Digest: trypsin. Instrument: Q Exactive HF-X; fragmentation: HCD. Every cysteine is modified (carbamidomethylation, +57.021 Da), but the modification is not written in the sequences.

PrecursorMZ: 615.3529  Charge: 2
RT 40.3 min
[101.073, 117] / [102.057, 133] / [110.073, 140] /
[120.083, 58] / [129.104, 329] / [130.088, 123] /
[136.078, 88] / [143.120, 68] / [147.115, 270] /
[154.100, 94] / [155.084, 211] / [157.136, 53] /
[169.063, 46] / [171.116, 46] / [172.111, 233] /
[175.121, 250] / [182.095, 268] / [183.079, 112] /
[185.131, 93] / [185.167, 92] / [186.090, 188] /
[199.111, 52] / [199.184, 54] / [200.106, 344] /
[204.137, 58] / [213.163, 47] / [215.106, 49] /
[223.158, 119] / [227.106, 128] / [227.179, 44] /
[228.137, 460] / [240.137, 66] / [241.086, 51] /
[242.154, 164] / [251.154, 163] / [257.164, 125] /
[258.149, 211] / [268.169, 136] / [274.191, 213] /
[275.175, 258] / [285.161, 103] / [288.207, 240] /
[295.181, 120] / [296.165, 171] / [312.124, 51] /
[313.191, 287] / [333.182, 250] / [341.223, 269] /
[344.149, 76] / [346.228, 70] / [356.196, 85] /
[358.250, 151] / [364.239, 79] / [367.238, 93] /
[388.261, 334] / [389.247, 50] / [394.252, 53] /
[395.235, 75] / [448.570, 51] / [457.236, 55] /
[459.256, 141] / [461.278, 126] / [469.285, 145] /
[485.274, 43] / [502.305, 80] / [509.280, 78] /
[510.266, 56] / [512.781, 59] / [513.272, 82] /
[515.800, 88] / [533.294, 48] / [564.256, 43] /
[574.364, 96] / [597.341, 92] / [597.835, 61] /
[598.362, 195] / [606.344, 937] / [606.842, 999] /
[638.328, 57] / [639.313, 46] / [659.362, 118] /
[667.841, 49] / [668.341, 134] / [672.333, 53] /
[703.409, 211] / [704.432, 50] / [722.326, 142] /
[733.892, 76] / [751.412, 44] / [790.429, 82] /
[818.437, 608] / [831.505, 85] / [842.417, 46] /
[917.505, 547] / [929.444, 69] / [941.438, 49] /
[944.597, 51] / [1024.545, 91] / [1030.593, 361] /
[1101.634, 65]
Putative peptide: QAIVDELKGEK - almost certain, 99%
Formula: C53H92N14O19
Theoretical neutral mass: 1228.6663 Da
Share of listed intensity explained: 54%
Cleavages seen: 9 of 10
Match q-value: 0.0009
From protein: Transcription termination/antitermination protein NusA (nusA, A0A1D2LU93)
Protein's organism: Brochothrix thermosphacta
Neutral mass: 1228.691 Da
Cleavage: one end was not made by the enzyme
Peak identities:
| m/z | ion |
|---|---|
| 101.073 | a1 |
| 102.057 | imm E |
| 129.104 | y1-H2O |
| 130.088 | y1-NH3 |
| 147.115 | y1 |
| 157.136 | int AI-CO |
| 172.111 | a2 |
| 182.095 | b2-H2O |
| 183.079 | b2-NH3 |
| 185.131 | int AI |
| 185.167 | int IV-CO |
| 200.106 | b2 |
| 213.163 | int IV |
| 215.106 | int VD |
| 258.149 | y2-H2O |
| 295.181 | b3-H2O |
| 296.165 | b3-NH3 |
| 313.191 | b3 |
| 333.182 | y3 |
| 344.149 | int VDE |
| 394.252 | b4-H2O |
| 395.235 | b4-NH3 |
| 457.236 | int IVDE |
| 459.256 | y8++ |
| 461.278 | y4 |
| 509.280 | b5-H2O |
| 510.266 | b5-NH3 |
| 515.800 | y9++ |
| 533.294 | b10-H2O++ |
| 574.364 | y5 |
| 606.344 | p-H2O++ |
| 606.842 | p-NH3++ |
| 638.328 | b6-H2O |
| 639.313 | b6-NH3 |
| 703.409 | y6 |
| 751.412 | b7-H2O |
| 818.437 | y7 |
| 917.505 | y8 |
| 1030.593 | y9 |
| 1101.634 | y10 |